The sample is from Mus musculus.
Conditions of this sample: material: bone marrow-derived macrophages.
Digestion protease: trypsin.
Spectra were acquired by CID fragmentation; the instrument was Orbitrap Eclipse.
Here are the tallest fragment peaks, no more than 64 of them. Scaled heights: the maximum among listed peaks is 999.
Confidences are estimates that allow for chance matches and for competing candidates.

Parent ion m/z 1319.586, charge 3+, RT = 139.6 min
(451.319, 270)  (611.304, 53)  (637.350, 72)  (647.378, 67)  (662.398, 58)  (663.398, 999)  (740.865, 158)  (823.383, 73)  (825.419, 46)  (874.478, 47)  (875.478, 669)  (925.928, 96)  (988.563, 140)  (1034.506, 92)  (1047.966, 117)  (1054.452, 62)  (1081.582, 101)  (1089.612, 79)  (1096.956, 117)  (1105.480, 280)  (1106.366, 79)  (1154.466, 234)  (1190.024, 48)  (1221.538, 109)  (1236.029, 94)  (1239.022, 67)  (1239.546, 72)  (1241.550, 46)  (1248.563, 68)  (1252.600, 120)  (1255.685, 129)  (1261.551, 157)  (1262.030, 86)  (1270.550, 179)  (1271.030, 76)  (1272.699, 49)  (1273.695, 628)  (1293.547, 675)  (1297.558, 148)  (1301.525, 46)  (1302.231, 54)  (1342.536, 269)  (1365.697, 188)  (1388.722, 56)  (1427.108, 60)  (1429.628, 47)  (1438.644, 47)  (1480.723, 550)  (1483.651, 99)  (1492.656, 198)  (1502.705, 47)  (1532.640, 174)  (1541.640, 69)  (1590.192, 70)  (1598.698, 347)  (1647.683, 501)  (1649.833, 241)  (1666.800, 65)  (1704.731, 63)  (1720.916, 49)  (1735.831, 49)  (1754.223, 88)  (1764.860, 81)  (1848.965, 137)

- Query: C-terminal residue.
  Lysine, symbol K.

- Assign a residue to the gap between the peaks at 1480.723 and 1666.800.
  Measured gap 186.077 versus residue mass 186.079: a match to tryptophan (W).

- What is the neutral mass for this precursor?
  The neutral mass is 3955.736 Da, from (m/z − 1.00728) × 3.

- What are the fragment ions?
  y1 +K[+304.2071] 451.32 | y3 +PD 663.40 | y5 +PD 875.48 | y6 +L 988.56 | y7 +T 1089.61 | y9 +PS 1273.70 | y9(2+) 637.35 | y10 +D 1388.72 | y13 +GGF 1649.83 | y13(2+) 825.42 | y14 +D 1764.86 | y19(2+) 1239.02 | b3 +[+304.2071]-ARD 647.38 | b6 +EEE 1034.51 | b9 +AFL 1365.70 | b10 +D 1480.72 | b10(2+) 740.87 | b11 +W 1666.80 | b15(2+) 1096.96 | b16(2+) +D 1154.47 | b20(2+) 1342.54 | b24(2+) 1541.64 | b26(2+) +PD 1647.68 | y9-H2O 1255.69 | y19-H3PO4(2+) 1190.02 | b12-H3PO4 1735.83 | b13-H3PO4(2+) 925.93 | b15-H3PO4(2+) 1047.97 | b16-H3PO4(2+) 1105.48 | b19-H3PO4(2+) 1236.03 | b20-H3PO4(2+) 1293.55 | b24-H3PO4(2+) 1492.66 | b24-H2O(2+) 1532.64 | b26-H3PO4(2+) 1598.70 | b28-H3PO4(2+) 1704.73 | internal PSTLPD 611.30

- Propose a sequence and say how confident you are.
  1) [+304.2071]-ARDEEEAFLDWS[+79.9663]DEDDGGFDPSTLPDPDK[+304.2071] (0.99)

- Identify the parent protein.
  Probable ATP-dependent RNA helicase DDX10 (Ddx10, Q80Y44), residues 772 to 800.

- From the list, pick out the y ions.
  y1, y3, y5, y6, y7, y9, y10, y13, y14 and y19.

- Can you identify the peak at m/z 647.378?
  The peak at m/z 647.378 is b3: the first 3 residues (ARD), charge 1+.

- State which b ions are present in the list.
  b3, b6, b9, b10, b11, b15, b16, b20, b24 and b26.